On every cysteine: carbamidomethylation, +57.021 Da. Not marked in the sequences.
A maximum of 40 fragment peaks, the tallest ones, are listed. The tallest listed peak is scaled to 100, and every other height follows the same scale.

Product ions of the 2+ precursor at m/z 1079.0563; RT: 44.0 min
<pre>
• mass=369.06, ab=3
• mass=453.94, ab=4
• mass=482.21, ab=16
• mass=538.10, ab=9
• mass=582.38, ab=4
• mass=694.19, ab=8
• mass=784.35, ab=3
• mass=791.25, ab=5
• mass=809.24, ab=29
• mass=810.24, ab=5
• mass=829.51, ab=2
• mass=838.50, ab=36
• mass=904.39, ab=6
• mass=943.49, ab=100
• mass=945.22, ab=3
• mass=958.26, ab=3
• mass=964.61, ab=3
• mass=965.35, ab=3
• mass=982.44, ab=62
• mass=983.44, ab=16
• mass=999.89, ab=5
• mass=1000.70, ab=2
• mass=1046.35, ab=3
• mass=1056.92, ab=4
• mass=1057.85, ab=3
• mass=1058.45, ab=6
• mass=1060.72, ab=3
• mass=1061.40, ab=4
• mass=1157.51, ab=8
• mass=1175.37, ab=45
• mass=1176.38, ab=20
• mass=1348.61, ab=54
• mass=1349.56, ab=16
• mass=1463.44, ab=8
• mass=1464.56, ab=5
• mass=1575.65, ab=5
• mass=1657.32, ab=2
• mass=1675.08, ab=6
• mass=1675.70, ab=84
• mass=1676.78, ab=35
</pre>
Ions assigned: 582.38 is y4; 784.35 is y6; 982.44 is y8; 1348.61 is y12; 1463.44 is y13; 1675.70 is y15; 838.50 is y15 2+; 943.49 is y17 2+; 999.89 is y18 2+; 369.06 is b4; 482.21 is b5; 694.19 is b7; 809.24 is b8; 1175.37 is b12; 1575.65 is b16; 965.35 is y8-NH3; 791.25 is b8-H2O; 945.22 is b10-H2O; 1058.45 is b11-H2O; 1157.51 is b12-H2O; 810.24 is b8 13C; 983.44 is y8 13C; 1176.38 is b12 13C; 1349.56 is y12 13C; 1464.56 is y13 13C; 1676.78 is y15 13C
Peptide: TGLPIPDDPGLVPTSDYMIR 90%
PTMs: none | Calculated monoisotopic mass: 2156.0824 Da | Error: +7.3 ppm | Share of listed intensity explained: 92% | Source protein: Peptidoglycan glycosyltransferase (Amuc_0514, B2UNY2) | Location: 487-506 | Protein's organism: Akkermansia muciniphila | Order not shown by the fragments: T1-G2, P6-D7, P9-V12, P13-T14, S15-D16, Y17-R20

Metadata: Sample from Akkermansia muciniphila ATCC BAA-835. The study asks whether Akkermansia muciniphila can grow on human milk and degrade human milk oligosaccharides using its mucin-degrading enzymes. Label-free proteomics compared cells grown in basal medium with purified mucin (15 h) against cells grown with 10% human milk (48 h), with 4 biological replicates each and each gel lane cut into three slices. Sample conditions: strain: Muc T (ATCC BAA-835); material: cells; genotype: wild type; medium: basal medium with 0.5% purified mucin; time: 15 h. The digest was prepared with trypsin. The instrument was LTQ Orbitrap, and the fragmentation method was CID. Fragment m/z values are accurate only to about 0.5.